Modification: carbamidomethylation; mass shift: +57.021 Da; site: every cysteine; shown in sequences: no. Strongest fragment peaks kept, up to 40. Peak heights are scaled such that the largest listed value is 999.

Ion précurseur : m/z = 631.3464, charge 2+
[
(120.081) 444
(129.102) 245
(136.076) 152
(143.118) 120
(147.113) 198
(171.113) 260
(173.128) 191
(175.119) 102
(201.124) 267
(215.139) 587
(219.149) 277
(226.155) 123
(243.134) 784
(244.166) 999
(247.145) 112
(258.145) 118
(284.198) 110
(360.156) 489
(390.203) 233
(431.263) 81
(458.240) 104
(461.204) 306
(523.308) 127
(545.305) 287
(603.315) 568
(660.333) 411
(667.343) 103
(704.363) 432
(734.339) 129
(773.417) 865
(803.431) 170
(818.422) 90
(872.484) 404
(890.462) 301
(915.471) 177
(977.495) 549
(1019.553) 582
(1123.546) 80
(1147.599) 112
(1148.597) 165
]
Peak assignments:
immonium F 120.081
y1-H2O 129.102
y1 147.113
a2 215.139
internal FV-CO 219.149
b2 243.134
internal FV 247.145
b3 390.203
y4 431.263
y5 545.305
y6 660.333
y7 773.417
y8 872.484
y9 1019.553
y10 1148.597
Sequence: LEFVLDNGNLK (99%)
Mods: none; Elemental formula: C57H92N14O18; Calculated mass: 1260.6714 Da; Mass error: +5.4 ppm; Share of listed intensity explained: 48%; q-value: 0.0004

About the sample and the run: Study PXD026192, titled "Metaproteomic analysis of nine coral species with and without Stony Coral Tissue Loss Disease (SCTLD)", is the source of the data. Sample conditions: organism: Meandrina meandrites; material: coral nubbin (tissue with skeleton). Proteins were subjected to digestion with trypsin. The data come from Orbitrap Fusion Lumos.